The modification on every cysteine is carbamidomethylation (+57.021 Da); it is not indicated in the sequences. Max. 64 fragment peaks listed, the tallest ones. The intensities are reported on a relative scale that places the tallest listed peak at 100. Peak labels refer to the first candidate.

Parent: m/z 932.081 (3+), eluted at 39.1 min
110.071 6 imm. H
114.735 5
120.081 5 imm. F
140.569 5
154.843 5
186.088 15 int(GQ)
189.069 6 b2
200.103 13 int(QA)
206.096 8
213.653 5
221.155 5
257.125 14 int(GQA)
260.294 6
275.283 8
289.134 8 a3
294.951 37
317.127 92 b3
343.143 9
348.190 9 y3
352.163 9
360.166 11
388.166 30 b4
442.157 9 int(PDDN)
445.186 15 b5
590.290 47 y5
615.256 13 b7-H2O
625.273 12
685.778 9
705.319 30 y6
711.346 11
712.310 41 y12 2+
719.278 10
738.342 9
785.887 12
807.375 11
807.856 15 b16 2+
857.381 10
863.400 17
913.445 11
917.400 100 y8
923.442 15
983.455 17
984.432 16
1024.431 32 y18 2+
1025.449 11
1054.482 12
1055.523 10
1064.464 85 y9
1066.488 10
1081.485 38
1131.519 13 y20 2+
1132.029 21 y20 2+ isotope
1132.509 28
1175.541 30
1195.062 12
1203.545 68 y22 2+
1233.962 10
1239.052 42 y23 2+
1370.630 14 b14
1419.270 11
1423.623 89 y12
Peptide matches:
  MGQAGSTISNSHAQPFDFPDDNQNSK at M+1 - high, 90%
Mods: none; Formula: C116H173N35O44S; Monoisotopic mass: 2792.2096 Da; Backbone bonds with an ion: 13 of 25; Neutral mass: 2793.221 Da (M+1 peak); Order taken from the database: M1-G2, T7-I8, S9-Q14, P15-F16, P19-D20, N22-Q23, N24-K26

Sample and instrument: This sample is of Homo sapiens origin. Proteolysis: trypsin. Fragmentation = HCD.